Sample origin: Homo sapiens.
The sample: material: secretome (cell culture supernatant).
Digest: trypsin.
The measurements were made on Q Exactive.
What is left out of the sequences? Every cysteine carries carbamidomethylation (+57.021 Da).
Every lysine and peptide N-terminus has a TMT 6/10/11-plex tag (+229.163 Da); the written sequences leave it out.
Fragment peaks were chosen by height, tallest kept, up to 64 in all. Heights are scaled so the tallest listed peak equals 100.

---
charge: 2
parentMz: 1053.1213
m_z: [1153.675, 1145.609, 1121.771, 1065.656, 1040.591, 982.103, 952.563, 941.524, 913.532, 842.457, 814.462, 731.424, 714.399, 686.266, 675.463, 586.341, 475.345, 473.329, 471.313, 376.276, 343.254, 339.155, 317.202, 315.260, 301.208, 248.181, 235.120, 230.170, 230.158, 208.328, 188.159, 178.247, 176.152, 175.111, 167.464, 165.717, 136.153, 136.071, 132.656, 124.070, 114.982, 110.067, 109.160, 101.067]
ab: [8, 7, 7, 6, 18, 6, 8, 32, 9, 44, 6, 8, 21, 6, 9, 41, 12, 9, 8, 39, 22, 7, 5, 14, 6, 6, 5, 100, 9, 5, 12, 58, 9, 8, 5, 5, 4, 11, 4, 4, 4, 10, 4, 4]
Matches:
  LQDQQVVINYSIVK | 0.99
Modified residues: only the fixed ones; Chemical formula: C90[13C]8H163N21[15N]2O27; Error: -0.8 ppm; Intensity explained: 64%; Species: Homo sapiens
Assigned peaks: y1 = 376.276, y2 = 475.345, y4 = 675.463, y6 = 952.563, y7 = 1065.656, b1 = 343.254, b2 = 471.313, b3 = 586.341, b4 = 714.399, b5 = 842.457, b6 = 941.524, b7 = 1040.591, b8 = 1153.675, a1 = 315.260, a5 = 814.462, a6 = 913.532, intact tag = 230.170